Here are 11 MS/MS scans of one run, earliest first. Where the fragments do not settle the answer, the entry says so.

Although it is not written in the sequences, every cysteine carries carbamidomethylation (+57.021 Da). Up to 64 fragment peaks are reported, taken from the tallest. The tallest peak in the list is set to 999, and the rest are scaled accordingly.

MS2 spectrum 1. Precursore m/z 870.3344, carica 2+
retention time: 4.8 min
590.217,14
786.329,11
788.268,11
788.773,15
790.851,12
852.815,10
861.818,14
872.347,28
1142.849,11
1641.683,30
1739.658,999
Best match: KTDY[Phospho]DTREY[Phospho]SSSK
Confidence: doubtful
Other possibilities: KTDY[Phospho]DTREYS[Phospho]SSK (doubtful); KTDY[Phospho]DTREYSSS[Phospho]K (doubtful); KTDY[Phospho]DTREYSS[Phospho]SK (doubtful)
Same sequence; the site is what is uncertain.
Fragment matches for the leading candidate:
590.217,14 [unassigned]
786.329,11 [unassigned]
788.268,11 [b12-H2O++]
788.773,15 [b12-NH3++]
790.851,12 [unassigned]
852.815,10 [unassigned]
861.818,14 [p-NH3++]
872.347,28 [unassigned]
1142.849,11 [unassigned]
1641.683,30 [unassigned]
1739.658,999 [p]

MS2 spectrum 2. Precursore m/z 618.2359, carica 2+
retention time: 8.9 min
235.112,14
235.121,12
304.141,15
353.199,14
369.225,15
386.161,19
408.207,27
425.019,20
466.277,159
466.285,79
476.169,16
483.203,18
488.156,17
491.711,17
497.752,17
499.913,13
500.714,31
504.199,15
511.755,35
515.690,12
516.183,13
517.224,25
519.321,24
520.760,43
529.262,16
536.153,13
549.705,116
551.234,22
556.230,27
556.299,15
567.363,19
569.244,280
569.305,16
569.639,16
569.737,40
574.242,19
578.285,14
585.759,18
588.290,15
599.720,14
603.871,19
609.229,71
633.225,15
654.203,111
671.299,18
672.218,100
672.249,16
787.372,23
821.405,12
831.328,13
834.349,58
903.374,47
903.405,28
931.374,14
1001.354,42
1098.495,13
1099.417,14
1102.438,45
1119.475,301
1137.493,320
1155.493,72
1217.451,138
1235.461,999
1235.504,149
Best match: HPS[Phospho]GGSS[Phospho]PPPR
Confidence: leaning
Other possibilities: HPS[Phospho]GGS[Phospho]SPPPR (doubtful)
Same sequence; the site is what is uncertain.
Protein: Pleckstrin homology domain-containing family A member 7 (PLEKHA7, Q6IQ23)
Fragment matches for the leading candidate:
235.112,14 [unassigned]
235.121,12 [b2]
304.141,15 [b3-H3PO4]
353.199,14 [unassigned]
369.225,15 [y3]
386.161,19 [unassigned]
408.207,27 [unassigned]
425.019,20 [unassigned]
466.277,159 [y4]
466.285,79 [unassigned]
476.169,16 [unassigned]
483.203,18 [unassigned]
488.156,17 [unassigned]
491.711,17 [unassigned]
497.752,17 [unassigned]
499.913,13 [unassigned]
500.714,31 [y10-H3PO4++]
504.199,15 [unassigned]
511.755,35 [unassigned]
515.690,12 [unassigned]
516.183,13 [unassigned]
517.224,25 [unassigned]
519.321,24 [unassigned]
520.760,43 [unassigned]
529.262,16 [unassigned]
536.153,13 [unassigned]
549.705,116 [y10++]
551.234,22 [unassigned]
556.230,27 [unassigned]
556.299,15 [unassigned]
567.363,19 [unassigned]
569.244,280 [p-H3PO4++]
569.305,16 [unassigned]
569.639,16 [unassigned]
569.737,40 [unassigned]
574.242,19 [unassigned]
578.285,14 [unassigned]
585.759,18 [unassigned]
588.290,15 [unassigned]
599.720,14 [unassigned]
603.871,19 [unassigned]
609.229,71 [p-H2O++]
633.225,15 [unassigned]
654.203,111 [unassigned]
671.299,18 [unassigned]
672.218,100 [b7-H3PO4]
672.249,16 [unassigned]
787.372,23 [unassigned]
821.405,12 [unassigned]
831.328,13 [unassigned]
834.349,58 [y8]
903.374,47 [y9-H3PO4]
903.405,28 [unassigned]
931.374,14 [unassigned]
1001.354,42 [y9]
1098.495,13 [unassigned]
1099.417,14 [unassigned]
1102.438,45 [unassigned]
1119.475,301 [unassigned]
1137.493,320 [unassigned]
1155.493,72 [unassigned]
1217.451,138 [unassigned]
1235.461,999 [p]
1235.504,149 [unassigned]

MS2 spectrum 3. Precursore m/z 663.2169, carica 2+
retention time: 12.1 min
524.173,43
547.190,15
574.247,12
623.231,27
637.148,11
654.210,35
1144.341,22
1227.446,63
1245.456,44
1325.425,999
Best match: YDDY[Phospho]DRY[Phospho]R
Confidence: fairly confident
Mass error: +2.2 ppm
Protein: Serine/arginine-rich splicing factor 10 (SRSF10, O75494)
Fragment matches:
524.173,43 [y6++]
547.190,15 [unassigned]
574.247,12 [y3]
623.231,27 [unassigned]
637.148,11 [b4]
654.210,35 [p-H2O++]
1144.341,22 [y7-H2O]
1227.446,63 [unassigned]
1245.456,44 [unassigned]
1325.425,999 [p]

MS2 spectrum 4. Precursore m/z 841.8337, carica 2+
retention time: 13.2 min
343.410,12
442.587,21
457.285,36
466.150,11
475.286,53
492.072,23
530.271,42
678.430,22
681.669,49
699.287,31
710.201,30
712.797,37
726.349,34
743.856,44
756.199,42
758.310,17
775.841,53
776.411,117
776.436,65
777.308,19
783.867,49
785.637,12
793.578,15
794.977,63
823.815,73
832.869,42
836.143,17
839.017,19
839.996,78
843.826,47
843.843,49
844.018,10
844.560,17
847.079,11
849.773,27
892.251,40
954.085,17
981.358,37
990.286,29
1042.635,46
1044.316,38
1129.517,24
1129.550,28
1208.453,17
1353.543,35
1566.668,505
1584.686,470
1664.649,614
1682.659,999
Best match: EEAS[Phospho]GSS[Phospho]VTAEEAKK
Confidence: leaning
Other possibilities: EEAS[Phospho]GS[Phospho]SVTAEEAKK (doubtful)
Same sequence; the site is what is uncertain.
Protein: X-ray repair cross-complementing protein 5 (XRCC5, P13010)
Fragment matches for the leading candidate:
343.410,12 [unassigned]
442.587,21 [unassigned]
457.285,36 [y4-H2O]
466.150,11 [unassigned]
475.286,53 [y4]
492.072,23 [unassigned]
530.271,42 [unassigned]
678.430,22 [unassigned]
681.669,49 [unassigned]
699.287,31 [unassigned]
710.201,30 [b7-H3PO4]
712.797,37 [y13++]
726.349,34 [unassigned]
743.856,44 [unassigned]
756.199,42 [unassigned]
758.310,17 [unassigned]
775.841,53 [unassigned]
776.411,117 [y7]
776.436,65 [unassigned]
777.308,19 [y14++]
783.867,49 [unassigned]
785.637,12 [unassigned]
793.578,15 [unassigned]
794.977,63 [unassigned]
823.815,73 [unassigned]
832.869,42 [unassigned]
836.143,17 [unassigned]
839.017,19 [unassigned]
839.996,78 [unassigned]
843.826,47 [unassigned]
843.843,49 [unassigned]
844.018,10 [unassigned]
844.560,17 [unassigned]
847.079,11 [unassigned]
849.773,27 [unassigned]
892.251,40 [unassigned]
954.085,17 [unassigned]
981.358,37 [b10-H3PO4]
990.286,29 [b9-H2O]
1042.635,46 [unassigned]
1044.316,38 [unassigned]
1129.517,24 [y10]
1129.550,28 [unassigned]
1208.453,17 [unassigned]
1353.543,35 [y12]
1566.668,505 [unassigned]
1584.686,470 [unassigned]
1664.649,614 [unassigned]
1682.659,999 [p]

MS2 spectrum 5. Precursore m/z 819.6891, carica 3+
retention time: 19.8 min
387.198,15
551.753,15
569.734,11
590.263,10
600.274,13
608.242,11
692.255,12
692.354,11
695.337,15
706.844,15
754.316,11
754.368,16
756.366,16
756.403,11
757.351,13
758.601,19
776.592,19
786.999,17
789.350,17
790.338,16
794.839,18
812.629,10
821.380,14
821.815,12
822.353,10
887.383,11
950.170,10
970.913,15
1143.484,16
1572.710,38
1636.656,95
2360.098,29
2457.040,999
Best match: VPAQCTVPSHPQST[Phospho]PVHS[Phospho]PDR
Confidence: leaning
Other possibilities: VPAQCTVPS[Phospho]HPQSTPVHS[Phospho]PDR (doubtful); VPAQCTVPSHPQS[Phospho]TPVHS[Phospho]PDR (doubtful)
Same sequence; the site is what is uncertain.
Protein: DNA helicase MCM9 (MCM9, Q9NXL9)
Fragment matches for the leading candidate:
387.198,15 [y3]
551.753,15 [unassigned]
569.734,11 [unassigned]
590.263,10 [unassigned]
600.274,13 [unassigned]
608.242,11 [unassigned]
692.255,12 [unassigned]
692.354,11 [y6-H3PO4]
695.337,15 [b13++]
706.844,15 [unassigned]
754.316,11 [y19+++]
754.368,16 [unassigned]
756.366,16 [b7]
756.403,11 [unassigned]
757.351,13 [unassigned]
758.601,19 [unassigned]
776.592,19 [unassigned]
786.999,17 [unassigned]
789.350,17 [unassigned]
790.338,16 [y6]
794.839,18 [unassigned]
812.629,10 [unassigned]
821.380,14 [unassigned]
821.815,12 [unassigned]
822.353,10 [unassigned]
887.383,11 [y7]
950.170,10 [unassigned]
970.913,15 [unassigned]
1143.484,16 [unassigned]
1572.710,38 [unassigned]
1636.656,95 [unassigned]
2360.098,29 [unassigned]
2457.040,999 [unassigned]

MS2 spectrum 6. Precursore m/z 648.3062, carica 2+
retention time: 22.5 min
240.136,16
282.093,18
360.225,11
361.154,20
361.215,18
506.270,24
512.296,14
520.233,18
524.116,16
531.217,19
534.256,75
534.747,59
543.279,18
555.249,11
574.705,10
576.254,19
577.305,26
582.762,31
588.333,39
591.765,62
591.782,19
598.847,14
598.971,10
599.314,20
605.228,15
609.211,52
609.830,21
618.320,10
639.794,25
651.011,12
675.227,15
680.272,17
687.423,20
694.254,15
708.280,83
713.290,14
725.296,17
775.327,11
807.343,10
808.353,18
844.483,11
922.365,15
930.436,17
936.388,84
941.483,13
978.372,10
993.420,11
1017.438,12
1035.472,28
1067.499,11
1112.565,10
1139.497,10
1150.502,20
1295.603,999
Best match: IDHY[Phospho]VVEVNK
Confidence: confident
Mass error: +1.5 ppm
Protein: Rabenosyn-5 (RBSN, Q9H1K0)
Fragment matches:
240.136,16 [unassigned]
282.093,18 [unassigned]
360.225,11 [y3]
361.154,20 [unassigned]
361.215,18 [unassigned]
506.270,24 [unassigned]
512.296,14 [unassigned]
520.233,18 [unassigned]
524.116,16 [unassigned]
531.217,19 [unassigned]
534.256,75 [y8++]
534.747,59 [unassigned]
543.279,18 [unassigned]
555.249,11 [unassigned]
574.705,10 [unassigned]
576.254,19 [unassigned]
577.305,26 [unassigned]
582.762,31 [y9-H2O++]
588.333,39 [y5]
591.765,62 [y9++]
591.782,19 [unassigned]
598.847,14 [unassigned]
598.971,10 [unassigned]
599.314,20 [p-H3PO4++]
605.228,15 [unassigned]
609.211,52 [b4]
609.830,21 [unassigned]
618.320,10 [unassigned]
639.794,25 [p-NH3++]
651.011,12 [unassigned]
675.227,15 [unassigned]
680.272,17 [unassigned]
687.423,20 [unassigned]
694.254,15 [unassigned]
708.280,83 [b5]
713.290,14 [unassigned]
725.296,17 [unassigned]
775.327,11 [unassigned]
807.343,10 [b6]
808.353,18 [unassigned]
844.483,11 [unassigned]
922.365,15 [unassigned]
930.436,17 [y7]
936.388,84 [b7]
941.483,13 [unassigned]
978.372,10 [unassigned]
993.420,11 [unassigned]
1017.438,12 [b8-H2O]
1035.472,28 [b8]
1067.499,11 [y8]
1112.565,10 [unassigned]
1139.497,10 [unassigned]
1150.502,20 [unassigned]
1295.603,999 [p]

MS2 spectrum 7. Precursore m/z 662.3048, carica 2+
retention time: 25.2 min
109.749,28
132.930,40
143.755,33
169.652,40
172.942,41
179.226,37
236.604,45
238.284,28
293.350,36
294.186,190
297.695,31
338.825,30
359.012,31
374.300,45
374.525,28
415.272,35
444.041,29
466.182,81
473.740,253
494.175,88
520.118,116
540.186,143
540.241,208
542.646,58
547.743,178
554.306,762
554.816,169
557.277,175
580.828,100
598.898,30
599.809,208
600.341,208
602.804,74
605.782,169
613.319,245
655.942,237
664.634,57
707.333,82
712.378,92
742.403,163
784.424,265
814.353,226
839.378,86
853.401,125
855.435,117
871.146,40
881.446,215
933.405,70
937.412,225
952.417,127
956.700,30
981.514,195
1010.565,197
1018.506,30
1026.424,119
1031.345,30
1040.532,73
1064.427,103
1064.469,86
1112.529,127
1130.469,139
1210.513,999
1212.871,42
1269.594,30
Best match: IMQS[Phospho]PSPENLK
Confidence: fairly confident
Mass error: +0.7 ppm
Protein: Midasin (MDN1, Q9NU22)
Fragment matches:
109.749,28 [unassigned]
132.930,40 [unassigned]
143.755,33 [unassigned]
169.652,40 [unassigned]
172.942,41 [unassigned]
179.226,37 [unassigned]
236.604,45 [unassigned]
238.284,28 [unassigned]
293.350,36 [unassigned]
294.186,190 [unassigned]
297.695,31 [unassigned]
338.825,30 [unassigned]
359.012,31 [unassigned]
374.300,45 [unassigned]
374.525,28 [unassigned]
415.272,35 [unassigned]
444.041,29 [unassigned]
466.182,81 [unassigned]
473.740,253 [unassigned]
494.175,88 [unassigned]
520.118,116 [unassigned]
540.186,143 [b4]
540.241,208 [y9++]
542.646,58 [unassigned]
547.743,178 [unassigned]
554.306,762 [unassigned]
554.816,169 [unassigned]
557.277,175 [unassigned]
580.828,100 [unassigned]
598.898,30 [unassigned]
599.809,208 [unassigned]
600.341,208 [y5]
602.804,74 [unassigned]
605.782,169 [unassigned]
613.319,245 [p-H3PO4++]
655.942,237 [unassigned]
664.634,57 [unassigned]
707.333,82 [unassigned]
712.378,92 [unassigned]
742.403,163 [unassigned]
784.424,265 [y7]
814.353,226 [unassigned]
839.378,86 [unassigned]
853.401,125 [unassigned]
855.435,117 [unassigned]
871.146,40 [unassigned]
881.446,215 [unassigned]
933.405,70 [y8-H2O]
937.412,225 [unassigned]
952.417,127 [unassigned]
956.700,30 [unassigned]
981.514,195 [y9-H3PO4]
1010.565,197 [unassigned]
1018.506,30 [unassigned]
1026.424,119 [unassigned]
1031.345,30 [unassigned]
1040.532,73 [unassigned]
1064.427,103 [b9]
1064.469,86 [unassigned]
1112.529,127 [y10-H3PO4]
1130.469,139 [unassigned]
1210.513,999 [y10]
1212.871,42 [unassigned]
1269.594,30 [unassigned]

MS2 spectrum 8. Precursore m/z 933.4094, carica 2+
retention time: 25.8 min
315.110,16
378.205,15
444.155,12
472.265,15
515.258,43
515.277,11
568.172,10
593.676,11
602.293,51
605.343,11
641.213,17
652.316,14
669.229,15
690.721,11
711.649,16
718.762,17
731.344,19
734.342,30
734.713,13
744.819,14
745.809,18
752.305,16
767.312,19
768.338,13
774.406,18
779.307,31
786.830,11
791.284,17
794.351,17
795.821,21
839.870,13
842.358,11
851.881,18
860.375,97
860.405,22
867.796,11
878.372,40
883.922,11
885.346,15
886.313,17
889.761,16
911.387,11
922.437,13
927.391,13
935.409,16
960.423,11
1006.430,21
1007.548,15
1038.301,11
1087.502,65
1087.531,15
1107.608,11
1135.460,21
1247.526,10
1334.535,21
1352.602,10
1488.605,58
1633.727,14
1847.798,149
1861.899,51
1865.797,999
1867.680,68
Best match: YLTGTY[Phospho]VQEESPEGGR
Confidence: confident
Mass error: +8.7 ppm
Fragment matches:
315.110,16 [unassigned]
378.205,15 [b3]
444.155,12 [internal-TY[Phospho]V]
472.265,15 [unassigned]
515.258,43 [y5]
515.277,11 [unassigned]
568.172,10 [unassigned]
593.676,11 [unassigned]
602.293,51 [y6]
605.343,11 [unassigned]
641.213,17 [unassigned]
652.316,14 [unassigned]
669.229,15 [unassigned]
690.721,11 [unassigned]
711.649,16 [unassigned]
718.762,17 [unassigned]
731.344,19 [y7]
734.342,30 [unassigned]
734.713,13 [unassigned]
744.819,14 [unassigned]
745.809,18 [unassigned]
752.305,16 [unassigned]
767.312,19 [unassigned]
768.338,13 [unassigned]
774.406,18 [unassigned]
779.307,31 [b6]
786.830,11 [unassigned]
791.284,17 [unassigned]
794.351,17 [unassigned]
795.821,21 [unassigned]
839.870,13 [unassigned]
842.358,11 [y8-H2O]
851.881,18 [y15++]
860.375,97 [y8]
860.405,22 [unassigned]
867.796,11 [unassigned]
878.372,40 [b7]
883.922,11 [unassigned]
885.346,15 [unassigned]
886.313,17 [unassigned]
889.761,16 [unassigned]
911.387,11 [unassigned]
922.437,13 [unassigned]
927.391,13 [unassigned]
935.409,16 [unassigned]
960.423,11 [unassigned]
1006.430,21 [b8]
1007.548,15 [unassigned]
1038.301,11 [unassigned]
1087.502,65 [y10]
1087.531,15 [unassigned]
1107.608,11 [unassigned]
1135.460,21 [b9]
1247.526,10 [unassigned]
1334.535,21 [b11-NH3]
1352.602,10 [unassigned]
1488.605,58 [y13]
1633.727,14 [unassigned]
1847.798,149 [unassigned]
1861.899,51 [unassigned]
1865.797,999 [p]
1867.680,68 [unassigned]

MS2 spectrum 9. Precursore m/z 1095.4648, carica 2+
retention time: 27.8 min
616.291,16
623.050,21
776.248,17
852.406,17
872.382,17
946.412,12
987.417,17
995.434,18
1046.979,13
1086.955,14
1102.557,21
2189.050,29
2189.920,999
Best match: LGEMWNNTAADDKQPY[Phospho]EK
Confidence: tentative
Fragment matches:
616.291,16 [unassigned]
623.050,21 [unassigned]
776.248,17 [unassigned]
852.406,17 [unassigned]
872.382,17 [y6]
946.412,12 [b8]
987.417,17 [y7]
995.434,18 [unassigned]
1046.979,13 [unassigned]
1086.955,14 [p-NH3++]
1102.557,21 [unassigned]
2189.050,29 [unassigned]
2189.920,999 [p]

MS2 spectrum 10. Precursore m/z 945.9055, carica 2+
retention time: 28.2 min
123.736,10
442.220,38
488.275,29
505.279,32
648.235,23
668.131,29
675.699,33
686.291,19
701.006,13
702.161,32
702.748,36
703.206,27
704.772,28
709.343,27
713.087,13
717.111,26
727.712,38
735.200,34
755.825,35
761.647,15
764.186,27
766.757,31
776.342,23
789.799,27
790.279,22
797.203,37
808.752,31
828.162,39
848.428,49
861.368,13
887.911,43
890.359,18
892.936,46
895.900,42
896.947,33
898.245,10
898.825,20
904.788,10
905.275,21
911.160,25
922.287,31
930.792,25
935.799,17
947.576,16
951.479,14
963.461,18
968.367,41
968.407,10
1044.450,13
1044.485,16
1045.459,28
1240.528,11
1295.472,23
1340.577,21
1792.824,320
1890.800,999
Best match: T[Phospho]VLHTGSAPSSST[Phospho]PFNK
Confidence: tentative
Other possibilities: TVLHT[Phospho]GSAPSSST[Phospho]PFNK (doubtful); TVLHTGS[Phospho]APSSST[Phospho]PFNK (doubtful)
Same sequence; the site is what is uncertain.
Fragment matches for the leading candidate:
123.736,10 [unassigned]
442.220,38 [unassigned]
488.275,29 [unassigned]
505.279,32 [y4]
648.235,23 [unassigned]
668.131,29 [unassigned]
675.699,33 [unassigned]
686.291,19 [y5]
701.006,13 [unassigned]
702.161,32 [unassigned]
702.748,36 [unassigned]
703.206,27 [unassigned]
704.772,28 [unassigned]
709.343,27 [unassigned]
713.087,13 [unassigned]
717.111,26 [unassigned]
727.712,38 [unassigned]
735.200,34 [unassigned]
755.825,35 [unassigned]
761.647,15 [unassigned]
764.186,27 [unassigned]
766.757,31 [unassigned]
776.342,23 [b7]
789.799,27 [unassigned]
790.279,22 [unassigned]
797.203,37 [unassigned]
808.752,31 [unassigned]
828.162,39 [unassigned]
848.428,49 [unassigned]
861.368,13 [unassigned]
887.911,43 [unassigned]
890.359,18 [unassigned]
892.936,46 [unassigned]
895.900,42 [unassigned]
896.947,33 [unassigned]
898.245,10 [unassigned]
898.825,20 [unassigned]
904.788,10 [unassigned]
905.275,21 [unassigned]
911.160,25 [unassigned]
922.287,31 [unassigned]
930.792,25 [unassigned]
935.799,17 [unassigned]
947.576,16 [unassigned]
951.479,14 [unassigned]
963.461,18 [unassigned]
968.367,41 [unassigned]
968.407,10 [unassigned]
1044.450,13 [y9]
1044.485,16 [unassigned]
1045.459,28 [unassigned]
1240.528,11 [unassigned]
1295.472,23 [unassigned]
1340.577,21 [unassigned]
1792.824,320 [unassigned]
1890.800,999 [p]

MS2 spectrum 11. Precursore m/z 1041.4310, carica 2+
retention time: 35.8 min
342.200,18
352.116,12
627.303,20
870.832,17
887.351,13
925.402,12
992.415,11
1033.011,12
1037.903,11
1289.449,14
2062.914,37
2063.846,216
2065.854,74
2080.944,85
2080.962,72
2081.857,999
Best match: EVIKPY[Phospho]DWTY[Phospho]TTDYK
Confidence: doubtful
Other possibilities: EVIKPY[Phospho]DWT[Phospho]YTTDYK (doubtful)
Same sequence; the site is what is uncertain.
Fragment matches for the leading candidate:
342.200,18 [b3]
352.116,12 [unassigned]
627.303,20 [y5]
870.832,17 [y12++]
887.351,13 [unassigned]
925.402,12 [b7]
992.415,11 [unassigned]
1033.011,12 [unassigned]
1037.903,11 [unassigned]
1289.449,14 [unassigned]
2062.914,37 [unassigned]
2063.846,216 [unassigned]
2065.854,74 [unassigned]
2080.944,85 [unassigned]
2080.962,72 [unassigned]
2081.857,999 [p]

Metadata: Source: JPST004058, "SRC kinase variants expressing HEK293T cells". The origin of the sample is Homo sapiens. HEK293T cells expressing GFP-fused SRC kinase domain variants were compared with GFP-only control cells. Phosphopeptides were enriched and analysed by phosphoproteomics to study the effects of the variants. Sample details: strain: HEK293T; material: cell lysate; extract: TiO2 phosphopeptide enrichment. enzyme=trypsin.